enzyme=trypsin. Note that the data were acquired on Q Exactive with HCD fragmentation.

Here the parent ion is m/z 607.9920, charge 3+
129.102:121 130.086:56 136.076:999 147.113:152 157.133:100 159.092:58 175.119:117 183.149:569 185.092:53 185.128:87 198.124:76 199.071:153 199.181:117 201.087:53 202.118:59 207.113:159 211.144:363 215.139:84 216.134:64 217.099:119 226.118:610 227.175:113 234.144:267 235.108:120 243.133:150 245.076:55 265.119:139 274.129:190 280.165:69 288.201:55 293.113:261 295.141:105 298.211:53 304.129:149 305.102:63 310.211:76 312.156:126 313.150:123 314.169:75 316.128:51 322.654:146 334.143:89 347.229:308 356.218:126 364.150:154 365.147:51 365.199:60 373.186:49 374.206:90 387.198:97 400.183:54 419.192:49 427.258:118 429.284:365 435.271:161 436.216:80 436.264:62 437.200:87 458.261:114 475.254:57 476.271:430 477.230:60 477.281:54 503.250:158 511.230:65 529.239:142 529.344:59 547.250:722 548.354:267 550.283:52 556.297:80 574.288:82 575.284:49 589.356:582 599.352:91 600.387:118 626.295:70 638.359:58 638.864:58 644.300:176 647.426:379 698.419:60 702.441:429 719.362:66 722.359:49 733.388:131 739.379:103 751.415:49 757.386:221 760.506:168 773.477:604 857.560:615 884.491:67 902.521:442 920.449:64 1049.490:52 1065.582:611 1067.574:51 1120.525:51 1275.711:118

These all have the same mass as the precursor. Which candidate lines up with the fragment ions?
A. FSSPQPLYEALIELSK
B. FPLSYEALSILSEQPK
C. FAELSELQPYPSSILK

FSSPQPLYEALIELSK, listed as A. Matches (b and y ions) = 19 for A, 1 for B and 1 for C.

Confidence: 99%
Annotation: immonium Y 136.076, b5 547.250, y9 1065.582, internal-PQ 226.118, y7 773.477, y5 589.356, internal-PL-CO 183.149, y8 902.521, y4 476.271, y6 702.441, internal-PL 211.144, y3 347.229, y2 234.144, internal-YE 293.113, b7 757.386, b6 644.300, a2 207.113, internal-PLYE 503.250, internal-YEA 364.150, y1 147.113, internal-IE 243.133, b3-H2O 304.129, b5-H2O 529.239, internal-YE-CO 265.119, internal-LIE 356.218, internal-SPQ 313.150, y1-H2O 129.102, b2 235.108, b2-H2O 217.099, internal-EALI 427.258, y11 1275.711, internal-LI-CO 199.181, y4-H2O 458.261, internal-LI 227.175, internal-SPQ-H2O 295.141, b7-H2O 739.379, internal-AL-CO 157.133, internal-PLY 374.206, internal-AL 185.128, internal-IE-CO 215.139, internal-PLYEA 574.288, internal-PQ-CO 198.124, internal-EAL 314.169, b6-H2O 626.295, y2-H2O 216.134, b8 920.449, internal-LYEA 477.230, y11++ 13C 638.864, y11++ 638.359, y1-NH3 130.086, internal-SSPQ 400.183, internal-EA 201.087, internal-ALI 298.211, internal-SP 185.092, b9 1049.490, b10 1120.525, b4 419.192